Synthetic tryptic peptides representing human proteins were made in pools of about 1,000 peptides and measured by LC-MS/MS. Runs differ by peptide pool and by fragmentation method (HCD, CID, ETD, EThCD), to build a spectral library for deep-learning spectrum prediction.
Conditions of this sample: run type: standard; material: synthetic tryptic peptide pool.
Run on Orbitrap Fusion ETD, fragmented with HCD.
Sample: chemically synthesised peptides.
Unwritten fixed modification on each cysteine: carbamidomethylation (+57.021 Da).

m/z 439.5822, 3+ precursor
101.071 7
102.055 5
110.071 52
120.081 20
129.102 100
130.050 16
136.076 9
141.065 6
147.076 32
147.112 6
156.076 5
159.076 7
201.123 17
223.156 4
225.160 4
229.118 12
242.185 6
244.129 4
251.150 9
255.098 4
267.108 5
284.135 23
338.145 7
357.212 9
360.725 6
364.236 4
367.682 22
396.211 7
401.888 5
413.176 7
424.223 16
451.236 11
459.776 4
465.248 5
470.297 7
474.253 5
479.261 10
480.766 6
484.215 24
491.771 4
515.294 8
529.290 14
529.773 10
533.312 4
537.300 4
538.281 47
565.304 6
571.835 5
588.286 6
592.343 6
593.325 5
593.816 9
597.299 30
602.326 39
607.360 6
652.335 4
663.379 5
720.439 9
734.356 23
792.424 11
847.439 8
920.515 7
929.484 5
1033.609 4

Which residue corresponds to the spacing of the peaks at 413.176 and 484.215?
Gap: 71.039 | Match: alanine (A) | Residue mass: 71.037

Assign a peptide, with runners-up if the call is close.
LKDILHLAEHQ [99%]

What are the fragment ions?
y(1) (147.076) | y(2) (284.135) | y(3) (413.176) | y(4) (484.215) | y(5) (597.299) | y(6) (734.356) | y(6)++ (367.682) | y(7) (847.439) | y(7)++ (424.223) | y(8)++ (480.766) | y(9)++ (538.281) | y(10)++ (602.326) | y(10)+++ (401.888) | b(2) (242.185) | b(3) (357.212) | b(4) (470.297) | b(6) (720.439) | b(6)++ (360.725) | b(9) (1033.609) | y(1)-NH3 (130.050) | y(2)-NH3 (267.108) | y(10)-H2O++ (593.325) | y(10)-NH3++ (593.816) | b(2)-NH3 (225.160) | internal DI-CO (201.123) | internal LH-CO (223.156) | internal DI (229.118) | internal KD (244.129) | internal LH (251.150) | internal AEH (338.145) | internal ILH (364.236) | internal HLAE (451.236) | internal DILH (479.261) | immonium Q (101.071) | immonium E (102.055) | immonium H (110.071)